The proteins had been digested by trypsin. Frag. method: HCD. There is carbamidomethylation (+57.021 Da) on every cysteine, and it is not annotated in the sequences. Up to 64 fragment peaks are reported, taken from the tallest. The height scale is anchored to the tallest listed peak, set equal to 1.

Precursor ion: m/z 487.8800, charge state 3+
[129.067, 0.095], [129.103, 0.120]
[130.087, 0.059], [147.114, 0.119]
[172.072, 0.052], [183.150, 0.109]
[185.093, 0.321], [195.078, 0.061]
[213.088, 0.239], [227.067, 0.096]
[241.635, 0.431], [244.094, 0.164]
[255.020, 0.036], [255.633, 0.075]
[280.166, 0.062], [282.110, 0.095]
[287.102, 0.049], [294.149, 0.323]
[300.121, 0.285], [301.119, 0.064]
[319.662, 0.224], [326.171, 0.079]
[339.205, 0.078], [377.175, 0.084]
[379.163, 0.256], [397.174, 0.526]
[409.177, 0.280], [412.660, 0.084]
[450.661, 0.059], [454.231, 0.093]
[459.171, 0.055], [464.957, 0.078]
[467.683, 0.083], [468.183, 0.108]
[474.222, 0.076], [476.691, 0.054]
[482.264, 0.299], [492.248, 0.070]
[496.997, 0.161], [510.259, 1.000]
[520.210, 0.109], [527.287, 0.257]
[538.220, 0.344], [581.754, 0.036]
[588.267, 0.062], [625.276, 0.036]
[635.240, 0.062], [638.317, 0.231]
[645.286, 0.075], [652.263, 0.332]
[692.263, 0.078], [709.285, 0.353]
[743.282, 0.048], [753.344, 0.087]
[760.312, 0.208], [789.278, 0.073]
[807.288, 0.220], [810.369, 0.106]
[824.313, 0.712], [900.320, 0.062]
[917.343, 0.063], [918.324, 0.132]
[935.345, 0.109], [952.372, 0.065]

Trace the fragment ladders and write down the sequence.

Converting the precursor at m/z 487.8800 (3+) to neutral mass gives 1460.618 Da.

y ladder as read from the C-terminus, with water plus a proton (19.018) as the base:
y1 147.114: +128.096 = K
y2 294.149: +147.035 = M(+15.99)
y3 409.177: +115.028 = D
y4 538.220: +129.043 = E
y5 652.263: +114.043 = N
y6 709.285: +57.022 = G
y7 824.313: +115.028 = D
y8 952.372: +128.059 = Q
From the last y ion up to MH+: 509.25 = a stretch that the mass alone does not identify

Start at 1.007 (a proton) and follow the b series from the N-terminus:
b2 213.088: +212.081 = maybe D + P; order not shown
b3 300.121: +87.033 = S
b4 397.174: +97.053 = P
b5 510.259: +113.085 = L/I
b6 638.317: +128.058 = Q
b7 753.344: +115.027 = D
b8 810.369: +57.025 = G

Combined: (212.081 Da)SPLQDGNEDM(+15.99)K. These steps give only the mass of each gap. Read L as L or I.

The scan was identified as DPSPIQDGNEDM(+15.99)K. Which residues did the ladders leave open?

DP accounts for the 212.081 gap (calc. 212.080).
Peptide mass: 1460.609 Da (calculated).

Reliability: highly likely, 90%
Runners-up: PDSPIQDGNEDM(+15.99)K (less likely, 5%)
Assigned peaks for the first candidate: b5 = 510.259, y7 = 824.313, b4 = 397.174, y6 = 709.285, y4 = 538.220, y5 = 652.263, y2 = 294.149, a2 = 185.093, a5 = 482.264, b3 = 300.121, y3 = 409.177, b4-H2O = 379.163, b2 = 213.088, b6 = 638.317, y7-NH3 = 807.288, y7-CH4SO = 760.312, int(QD) = 244.094, y1-H2O = 129.103, y1 = 147.114, y4-H2O = 520.210, y8-NH3 = 935.345, b8 = 810.369, b3-H2O = 282.110, int(PIQD) = 454.231, b7 = 753.344, y7++ = 412.660, y8-H2O++ = 467.683, y6-NH3 = 692.263, int(PIQ) = 339.205, y4-CH4SO = 474.222, y6-CH4SO = 645.286, b5-H2O = 492.248, y8 = 952.372, y5-CH4SO = 588.267, y5-NH3 = 635.240, b2-H2O = 195.078, y1-NH3 = 130.087, y8++ = 476.691, int(GN) = 172.072, int(DGN) = 287.102, y10++ = 581.754, y11++ = 625.276